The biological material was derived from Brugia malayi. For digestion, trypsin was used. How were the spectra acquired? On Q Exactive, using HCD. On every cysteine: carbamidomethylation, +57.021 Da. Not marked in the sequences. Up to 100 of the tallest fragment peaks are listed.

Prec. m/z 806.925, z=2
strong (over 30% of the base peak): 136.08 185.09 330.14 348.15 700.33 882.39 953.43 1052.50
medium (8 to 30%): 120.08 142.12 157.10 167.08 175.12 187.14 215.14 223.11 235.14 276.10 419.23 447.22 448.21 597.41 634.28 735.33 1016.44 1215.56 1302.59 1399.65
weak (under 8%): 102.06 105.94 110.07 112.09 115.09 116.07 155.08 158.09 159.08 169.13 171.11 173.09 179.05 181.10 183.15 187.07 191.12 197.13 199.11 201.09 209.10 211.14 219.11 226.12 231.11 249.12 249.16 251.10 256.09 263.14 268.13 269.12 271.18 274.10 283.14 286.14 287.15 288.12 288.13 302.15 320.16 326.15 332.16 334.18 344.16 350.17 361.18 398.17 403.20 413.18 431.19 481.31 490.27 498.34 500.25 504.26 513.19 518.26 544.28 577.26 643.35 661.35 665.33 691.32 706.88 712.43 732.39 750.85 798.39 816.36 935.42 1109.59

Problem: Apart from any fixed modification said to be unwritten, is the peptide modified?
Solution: None to report.

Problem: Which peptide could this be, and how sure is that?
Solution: AEFRPGQDDVPILR (99%)

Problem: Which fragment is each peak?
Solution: imm(E) 102.06; imm(R-NH3) 112.09; imm(F) 120.08; y1-NH3 158.09; a2 173.09; y1 175.12; b2 201.09; y2-NH3 271.18; a3 320.16; b3-H2O 330.14; b3 348.15; y4-NH3 481.31; y4 498.34; b4 504.26; y5 597.41; y12++ 706.88; y6 712.43; b9 1016.44; y10 1109.59
Apparently also in the isolation window: ITPSYVAFTGESGER, 2+, precursor 807.39. Ions: b2 215.14; y3 361.18; y4 448.21; y5 577.26; y6 634.28; b6 661.35; b7 732.39; y7 735.33; y8 882.39; y9 953.43; y10 1052.50; y11 1215.56; y12 1302.59; y13 1399.65